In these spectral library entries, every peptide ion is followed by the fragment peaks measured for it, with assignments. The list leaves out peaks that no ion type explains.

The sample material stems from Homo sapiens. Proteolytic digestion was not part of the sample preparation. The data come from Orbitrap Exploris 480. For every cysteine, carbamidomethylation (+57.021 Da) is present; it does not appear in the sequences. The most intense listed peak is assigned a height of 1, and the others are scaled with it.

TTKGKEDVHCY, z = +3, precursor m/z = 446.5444
102.056 | 0.128 <Imm-E>
110.071 | 0.562 <Imm-H>
133.043 | 0.390 <Imm-C(cam)>
136.076 | 1.000 <Imm-Y>
157.097 | 0.211 <b3-H2O^2+>
175.107 | 0.511 <a2>
182.081 | 0.238 <y1>
203.103 | 0.297 <b2>
324.102 | 0.115 <y2-H2O>
342.111 | 0.563 <y2>
440.535 | 0.362 <p-H2O^3+>
479.170 | 0.176 <y3>
498.761 | 0.446 <b9^2+>
504.214 | 0.204 <y8^2+>
568.264 | 0.895 <y9^2+>
578.775 | 0.170 <b10^2+>
618.788 | 0.460 <y10^2+>
693.263 | 0.150 <y5>
1007.429 | 0.193 <y8>
Conf.: near certain